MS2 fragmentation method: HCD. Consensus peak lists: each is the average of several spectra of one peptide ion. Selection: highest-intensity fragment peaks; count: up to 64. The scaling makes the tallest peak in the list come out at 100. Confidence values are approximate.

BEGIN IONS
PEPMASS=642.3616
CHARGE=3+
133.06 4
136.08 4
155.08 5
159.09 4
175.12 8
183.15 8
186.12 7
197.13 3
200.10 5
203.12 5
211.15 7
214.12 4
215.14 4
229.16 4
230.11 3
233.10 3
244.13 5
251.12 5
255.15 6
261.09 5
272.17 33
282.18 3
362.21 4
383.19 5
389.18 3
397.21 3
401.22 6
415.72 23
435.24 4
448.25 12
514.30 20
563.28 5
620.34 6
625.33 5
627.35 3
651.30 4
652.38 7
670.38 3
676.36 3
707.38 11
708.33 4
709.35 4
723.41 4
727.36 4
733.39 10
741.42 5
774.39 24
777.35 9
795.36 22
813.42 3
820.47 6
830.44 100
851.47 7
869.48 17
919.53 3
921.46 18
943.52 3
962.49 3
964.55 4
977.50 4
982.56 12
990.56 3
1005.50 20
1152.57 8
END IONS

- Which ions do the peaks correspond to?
  y(1) +R 175.12
y(4) +VSS 448.25
y(5) +D 563.28
y(6) +L 676.36
y(7) +G 733.39
y(8) +P 830.44
y(8)++ 415.72
y(9) +I 943.52
b(6) 670.38
b(7) +A 741.42
b(8) +Q 869.48
b(8)++ 435.24
b(9) +L 982.56
y(8)-NH3 813.42
b(6)-H2O 652.38
b(7)-H2O 723.41
b(7)-H2O++ 362.21
b(8)-H2O 851.47
b(9)-H2O 964.55
a(2) 215.14
PG internal 155.08
IP-CO internal 183.15
AQ internal 200.10
IP internal 211.15
KD internal 244.13
PGLD internal 383.19

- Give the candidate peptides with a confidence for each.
  ELKDALAQLIPGLDVSSR
Conf.: secure, 99%
Lower-ranked matches: none close